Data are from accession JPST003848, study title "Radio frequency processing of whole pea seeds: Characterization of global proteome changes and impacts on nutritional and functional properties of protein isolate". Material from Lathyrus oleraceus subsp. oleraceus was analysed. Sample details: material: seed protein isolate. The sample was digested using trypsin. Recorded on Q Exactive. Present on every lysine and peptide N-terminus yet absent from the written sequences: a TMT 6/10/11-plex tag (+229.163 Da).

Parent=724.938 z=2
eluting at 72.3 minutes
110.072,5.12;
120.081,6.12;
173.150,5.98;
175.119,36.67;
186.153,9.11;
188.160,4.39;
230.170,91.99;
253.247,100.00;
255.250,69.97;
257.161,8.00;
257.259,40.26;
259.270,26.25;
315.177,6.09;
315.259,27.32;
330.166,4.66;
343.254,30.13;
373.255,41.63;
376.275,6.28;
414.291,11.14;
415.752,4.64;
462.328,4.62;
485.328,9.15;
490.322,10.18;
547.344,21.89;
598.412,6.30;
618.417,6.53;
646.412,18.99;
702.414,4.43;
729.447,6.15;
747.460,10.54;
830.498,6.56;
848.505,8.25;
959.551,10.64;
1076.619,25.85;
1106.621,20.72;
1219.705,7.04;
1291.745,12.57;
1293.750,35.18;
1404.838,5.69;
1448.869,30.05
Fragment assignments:
175.119  y1+
373.255  y3+
702.414  y6+
959.551  y9+
1106.621  y10+
343.254  b1+
490.322  b2+
547.344  b3+
646.412  b4+
747.460  b5+
848.505  b6+
1076.619  b8+
257.161  y2-NH3+
729.447  b5-H2O+
830.498  b6-H2O+
315.259  a1+
462.328  a2+
618.417  a4+
1448.869  p+
330.166  TLD internal
120.081  immonium F
230.170  cleaved tag
Proposed peptides:
  LFGVTTLDVVR	99%
PTMs: only the fixed ones; Theoretical neutral mass: 1447.8602 Da; Intensity explained: 54%; Backbone bonds with an ion: 8 of 10; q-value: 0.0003; Neutral mass: 1447.861 Da; Stretches of unproven order: L7-D8